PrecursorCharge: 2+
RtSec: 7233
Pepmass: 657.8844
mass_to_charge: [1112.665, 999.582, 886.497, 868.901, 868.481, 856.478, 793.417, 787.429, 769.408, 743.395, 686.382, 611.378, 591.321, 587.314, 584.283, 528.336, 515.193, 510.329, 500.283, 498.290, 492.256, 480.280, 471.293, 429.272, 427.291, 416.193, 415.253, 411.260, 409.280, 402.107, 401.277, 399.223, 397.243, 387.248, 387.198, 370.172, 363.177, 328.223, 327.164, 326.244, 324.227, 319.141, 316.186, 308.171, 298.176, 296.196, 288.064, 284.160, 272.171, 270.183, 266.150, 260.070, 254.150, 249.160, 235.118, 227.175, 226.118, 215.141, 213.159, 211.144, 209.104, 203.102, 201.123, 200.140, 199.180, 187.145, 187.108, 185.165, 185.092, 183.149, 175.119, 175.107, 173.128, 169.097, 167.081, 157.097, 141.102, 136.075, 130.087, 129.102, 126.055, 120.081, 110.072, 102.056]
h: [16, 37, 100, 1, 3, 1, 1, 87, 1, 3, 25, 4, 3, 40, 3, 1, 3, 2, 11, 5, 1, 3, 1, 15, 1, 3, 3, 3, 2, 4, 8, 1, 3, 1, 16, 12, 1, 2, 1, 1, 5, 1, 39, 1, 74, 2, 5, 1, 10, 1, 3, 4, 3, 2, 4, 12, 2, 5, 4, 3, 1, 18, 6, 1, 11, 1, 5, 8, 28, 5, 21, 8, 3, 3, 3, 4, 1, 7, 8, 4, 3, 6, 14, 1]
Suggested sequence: TTLIVTVSLPDR (0.99)
Calculated monoisotopic mass: 1313.7555 Da | Precursor mass error: -0.9 ppm | Share of listed intensity explained: 82% | Backbone bonds with an ion: 9 of 11 | Protein match: Uncharacterized protein (110678777, A0A6I8U4P4) | Position in protein: 142-153 | Organism: Aedes aegypti | Observed mass: 1313.754 Da | Stretches of unproven order: P10-D11
Ions assigned:
886.50	y8
787.43	y7
298.18	b3-H2O
587.31	y5
316.19	b3
999.58	y9
185.09	b2-H2O
686.38	y6
175.12	y1
203.10	b2
387.20	y3
1112.67	y10
429.27	b4
227.18	internal LI
370.17	y3-NH3
500.28	y4
199.18	internal LI-CO
401.28	a4
175.11	a2
185.17	internal IV-CO
201.12	internal VT
183.15	internal LP-CO
187.11	internal VS
215.14	internal TL
213.16	internal IV
611.38	b6-H2O
211.14	internal LP
397.24	internal VSLP
868.48	y8-H2O
411.26	b4-H2O
173.13	internal VT-CO
169.10	internal VS-H2O
328.22	internal TLI
510.33	b5-H2O
528.34	b5
326.24	internal LIV
427.29	internal TLIV
187.15	internal TL-CO

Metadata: Species: Aedes aegypti aegypti. Eggshells enriched by Dounce homogenization and filtration, extracted in 6 M guanidine HCl, ethanol precipitated, run 1 cm into SDS-PAGE gel, in-gel trypsin/LysC digestion, Q Exactive Plus nanoESI LC-MS/MS. Sample conditions: material: eggshell from mature ovarian follicles; extract: 6 M guanidine hydrochloride extraction, gel band; time: 4 days after blood meal. Proteins were digested with trypsin. The data come from Q Exactive Plus.